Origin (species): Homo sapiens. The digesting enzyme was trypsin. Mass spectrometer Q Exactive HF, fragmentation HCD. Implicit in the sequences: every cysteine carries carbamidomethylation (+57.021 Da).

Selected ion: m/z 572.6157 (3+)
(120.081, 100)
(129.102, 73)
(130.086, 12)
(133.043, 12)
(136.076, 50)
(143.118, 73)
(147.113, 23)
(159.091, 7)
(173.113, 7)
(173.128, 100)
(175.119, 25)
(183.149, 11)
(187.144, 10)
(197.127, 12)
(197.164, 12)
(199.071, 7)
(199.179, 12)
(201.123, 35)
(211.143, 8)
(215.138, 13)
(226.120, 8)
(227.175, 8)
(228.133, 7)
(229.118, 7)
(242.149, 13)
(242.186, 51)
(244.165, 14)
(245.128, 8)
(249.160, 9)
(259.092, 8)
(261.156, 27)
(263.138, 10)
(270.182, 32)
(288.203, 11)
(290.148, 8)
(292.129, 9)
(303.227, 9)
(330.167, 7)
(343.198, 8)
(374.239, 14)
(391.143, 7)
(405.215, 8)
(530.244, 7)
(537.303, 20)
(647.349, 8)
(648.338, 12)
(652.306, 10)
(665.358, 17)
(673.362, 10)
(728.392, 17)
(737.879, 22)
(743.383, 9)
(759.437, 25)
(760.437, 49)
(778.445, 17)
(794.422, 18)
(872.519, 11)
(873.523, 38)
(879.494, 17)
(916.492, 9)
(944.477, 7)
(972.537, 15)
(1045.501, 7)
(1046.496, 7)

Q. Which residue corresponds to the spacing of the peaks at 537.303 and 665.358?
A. The residue mass of glutamine (Q) is 128.059, which matches the gap of 128.055.

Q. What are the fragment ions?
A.
ion	m/z
F immonium	120.081
a2+	173.128
y1-H2O+	129.102
Y immonium	136.076
b2+	201.123
y2+	261.156
y1+	147.113
y4+	537.303
y6+	778.445
y7+	879.494
y5+	665.358
y3+	374.239
y1-NH3+	130.086
y5-NH3+	648.338
C(cam) immonium	133.043
internal-TLQ	343.198
internal-LQY	405.215
b3+	330.167
b5+	530.244

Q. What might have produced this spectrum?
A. SIEEACFTLQYLNK, 99%

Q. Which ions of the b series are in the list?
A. b2, b3 and b5.

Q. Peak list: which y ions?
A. y1, y2, y3, y4, y5, y6 and y7.